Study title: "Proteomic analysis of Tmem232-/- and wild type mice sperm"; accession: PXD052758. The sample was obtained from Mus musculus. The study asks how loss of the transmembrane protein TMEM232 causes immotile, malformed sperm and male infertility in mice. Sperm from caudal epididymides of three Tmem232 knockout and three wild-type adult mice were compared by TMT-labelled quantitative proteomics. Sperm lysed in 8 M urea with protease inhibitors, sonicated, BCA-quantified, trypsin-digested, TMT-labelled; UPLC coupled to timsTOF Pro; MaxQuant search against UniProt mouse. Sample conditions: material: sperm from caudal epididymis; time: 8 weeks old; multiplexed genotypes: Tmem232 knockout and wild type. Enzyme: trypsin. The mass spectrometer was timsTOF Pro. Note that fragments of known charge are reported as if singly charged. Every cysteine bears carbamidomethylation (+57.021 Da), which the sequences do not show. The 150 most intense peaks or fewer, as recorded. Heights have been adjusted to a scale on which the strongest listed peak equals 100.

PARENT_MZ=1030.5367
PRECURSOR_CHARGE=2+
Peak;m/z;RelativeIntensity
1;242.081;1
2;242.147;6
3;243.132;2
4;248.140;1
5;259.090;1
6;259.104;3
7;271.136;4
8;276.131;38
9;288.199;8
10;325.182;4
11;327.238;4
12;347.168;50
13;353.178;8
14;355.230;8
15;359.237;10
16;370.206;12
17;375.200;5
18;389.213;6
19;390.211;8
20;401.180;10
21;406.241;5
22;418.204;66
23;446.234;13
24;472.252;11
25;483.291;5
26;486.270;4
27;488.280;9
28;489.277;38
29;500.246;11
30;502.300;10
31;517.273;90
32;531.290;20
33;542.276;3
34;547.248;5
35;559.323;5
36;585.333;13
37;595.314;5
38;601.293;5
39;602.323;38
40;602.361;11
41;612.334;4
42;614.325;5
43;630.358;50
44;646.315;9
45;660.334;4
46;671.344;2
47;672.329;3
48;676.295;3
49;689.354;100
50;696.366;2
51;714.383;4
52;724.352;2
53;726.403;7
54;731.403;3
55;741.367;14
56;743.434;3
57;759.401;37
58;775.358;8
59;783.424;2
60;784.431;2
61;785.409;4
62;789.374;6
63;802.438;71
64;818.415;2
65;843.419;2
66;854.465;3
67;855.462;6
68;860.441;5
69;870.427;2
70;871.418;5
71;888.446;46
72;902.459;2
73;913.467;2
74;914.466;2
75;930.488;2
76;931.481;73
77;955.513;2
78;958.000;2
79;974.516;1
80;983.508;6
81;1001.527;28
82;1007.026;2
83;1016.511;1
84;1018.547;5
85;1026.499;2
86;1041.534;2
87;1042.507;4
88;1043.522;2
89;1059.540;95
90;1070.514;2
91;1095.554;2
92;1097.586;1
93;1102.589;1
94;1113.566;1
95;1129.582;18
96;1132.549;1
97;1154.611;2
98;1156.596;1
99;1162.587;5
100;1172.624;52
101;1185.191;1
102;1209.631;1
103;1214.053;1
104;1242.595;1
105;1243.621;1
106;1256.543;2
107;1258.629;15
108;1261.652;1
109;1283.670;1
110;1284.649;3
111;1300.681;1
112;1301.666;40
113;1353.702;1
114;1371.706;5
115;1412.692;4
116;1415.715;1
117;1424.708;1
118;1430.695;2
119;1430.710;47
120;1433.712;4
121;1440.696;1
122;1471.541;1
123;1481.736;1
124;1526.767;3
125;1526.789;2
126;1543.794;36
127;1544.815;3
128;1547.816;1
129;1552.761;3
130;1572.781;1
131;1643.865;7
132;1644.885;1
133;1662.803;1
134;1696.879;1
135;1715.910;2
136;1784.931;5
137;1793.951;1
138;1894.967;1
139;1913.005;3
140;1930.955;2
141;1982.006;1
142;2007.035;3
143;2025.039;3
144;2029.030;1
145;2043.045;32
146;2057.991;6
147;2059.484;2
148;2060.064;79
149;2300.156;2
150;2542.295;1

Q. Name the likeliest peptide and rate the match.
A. FQAAVIEELQELSNEALR (99%)

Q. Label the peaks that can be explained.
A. 242.147 [internal-LQ] | 243.132 [internal-IE] | 248.140 [a2] | 259.090 [internal-EE] | 259.104 [b2-NH3] | 271.136 [internal-QAA] | 276.131 [b2] | 288.199 [y2] | 347.168 [b3] | 355.230 [internal-AAVI] | 359.237 [y3] | 370.206 [internal-QAAV] | 390.211 [a4] | 401.180 [b4-NH3] | 418.204 [b4] | 488.280 [y4] | 489.277 [a5] | 500.246 [b5-NH3] | 517.273 [b5] | 602.323 [y5] | 602.361 [a6] | 630.358 [b6] | 671.344 [y6-H2O] | 672.329 [y6-NH3] | 689.354 [y6] | 731.403 [a7] | 759.401 [b7] | 784.431 [y7-H2O] | 785.409 [y7-NH3] | 802.438 [y7] | 870.427 [b8-H2O] | 871.418 [b8-NH3] | 888.446 [b8] | 913.467 [y8-H2O] | 914.466 [y8-NH3] | 931.481 [y8] | 983.508 [b9-H2O] | 1001.527 [b9] | 1041.534 [y9-H2O] | 1042.507 [y9-NH3] | 1059.540 [y9] | 1129.582 [b10] | 1154.611 [y10-H2O] | 1172.624 [y10] | 1258.629 [b11] | 1283.670 [y11-H2O] | 1284.649 [y11-NH3] | 1301.666 [y11] | 1353.702 [b12-H2O] | 1371.706 [b12] | 1412.692 [y12-H2O] | 1430.710 [y12] | 1526.767 [y13-NH3] | 1543.794 [y13] | 1572.781 [b14] | 1696.879 [y15-NH3] | 1784.931 [y16] | 1894.967 [y17-H2O] | 1913.005 [y17] | 2060.064 [prec]

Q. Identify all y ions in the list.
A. y2, y3, y4, y5, y6, y7, y8, y9, y10, y11, y12, y13, y16 and y17.